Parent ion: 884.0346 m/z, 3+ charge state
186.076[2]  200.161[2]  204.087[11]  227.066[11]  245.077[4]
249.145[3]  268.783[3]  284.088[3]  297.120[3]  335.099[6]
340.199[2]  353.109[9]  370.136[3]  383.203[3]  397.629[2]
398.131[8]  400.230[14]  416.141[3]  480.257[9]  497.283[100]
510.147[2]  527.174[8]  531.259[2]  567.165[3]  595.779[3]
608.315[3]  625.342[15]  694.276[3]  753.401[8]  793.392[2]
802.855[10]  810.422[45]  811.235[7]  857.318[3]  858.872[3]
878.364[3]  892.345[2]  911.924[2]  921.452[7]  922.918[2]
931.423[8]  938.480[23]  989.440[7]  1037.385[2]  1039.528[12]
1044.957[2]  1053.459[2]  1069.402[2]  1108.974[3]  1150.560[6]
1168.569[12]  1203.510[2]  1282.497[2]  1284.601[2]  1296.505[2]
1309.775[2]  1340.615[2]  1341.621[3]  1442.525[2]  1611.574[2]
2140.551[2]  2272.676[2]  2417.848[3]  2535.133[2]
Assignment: EDGNEEDKENQGDETQGQQPPQR + a sodium ion in place of a proton (+21.982 Da) (site open), 90%
Protein: Y-box-binding protein 1 (YBX1, P67809)
Residues: 257-279
Matched peaks: 227.066 b2-H2O+, 245.077 b2+, 249.145 y4++, 284.088 b3-H2O+, 383.203 y3-NH3+, 398.131 b4-H2O+, 400.230 y3+, 416.141 b4+, 480.257 y4-NH3+, 497.283 y4+, 510.147 int. NE[+21.9819]ED, 567.165 b5+, 608.315 y5-NH3+, 625.342 y5+, 753.401 y6+, 793.392 y7-NH3+, 810.422 y7+, 811.235 b7+, 878.364 precursor-NH3+++, 911.924 y16-NH3++, 921.452 y8-NH3+, 938.480 y8+, 1039.528 y9+, 1108.974 y19-H2O++, 1150.560 y10-H2O+, 1168.569 y10+, 1203.510 y21++, 1340.615 y12+, 1341.621 y12+ 13C, 1611.574 b14+

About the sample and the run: The sample is from Homo sapiens. Experimental condition: strain: U2OS expressing HA-RelA; material: HA-RelA immunoprecipitate from cell lysate; genotype: stable HA-RelA expression; extract: TiO2 phosphopeptide enrichment; medium: DMEM with 10% fetal bovine serum. Proteolytic enzyme: trypsin. Data were collected with CID fragmentation on Q Exactive HF.